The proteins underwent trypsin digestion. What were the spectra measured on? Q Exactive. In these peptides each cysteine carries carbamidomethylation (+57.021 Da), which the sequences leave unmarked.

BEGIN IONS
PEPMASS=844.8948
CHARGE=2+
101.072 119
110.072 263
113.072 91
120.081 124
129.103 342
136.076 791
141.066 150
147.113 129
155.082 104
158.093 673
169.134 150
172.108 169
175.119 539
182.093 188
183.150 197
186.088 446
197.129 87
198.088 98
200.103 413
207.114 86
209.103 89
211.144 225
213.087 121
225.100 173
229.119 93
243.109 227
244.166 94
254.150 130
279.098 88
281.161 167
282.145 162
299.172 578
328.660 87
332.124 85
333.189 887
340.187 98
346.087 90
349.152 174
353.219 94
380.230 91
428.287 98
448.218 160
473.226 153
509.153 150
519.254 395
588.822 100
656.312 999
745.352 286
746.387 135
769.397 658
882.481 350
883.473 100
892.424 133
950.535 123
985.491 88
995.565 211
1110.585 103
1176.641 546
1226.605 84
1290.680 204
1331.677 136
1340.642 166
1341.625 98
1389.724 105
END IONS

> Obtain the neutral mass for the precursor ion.
Mass (neutral) 1687.775 Da, computed as (m/z − 1.00728) × 2.

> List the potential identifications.
NAYDDDLLIHADTGR [secure]

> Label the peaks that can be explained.
656.312 [y6]; 333.189 [y3]; 136.076 [imm. Y]; 158.093 [a2]; 769.397 [y7]; 175.119 [y1]; 186.088 [b2]; 519.254 [y5]; 882.481 [y8]; 110.072 [imm. H]; 995.565 [y9]; 349.152 [b3]; 1340.642 [y12]; 448.218 [y4]; 509.153 [int(YDDD)]; 1110.585 [y10]; 229.119 [int(DL)]; 346.087 [int(DDD)]; 209.103 [int(HA)]; 279.098 [int(YD)]; 332.124 [b3-NH3]

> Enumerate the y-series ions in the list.
y1, y3, y4, y5, y6, y7, y8, y9, y10 and y12.

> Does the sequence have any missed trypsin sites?
No site was missed.

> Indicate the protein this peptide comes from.
DUF8035 domain-containing protein (NCU00627, Q7SI25), residues 279 to 293.

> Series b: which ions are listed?
b2 and b3.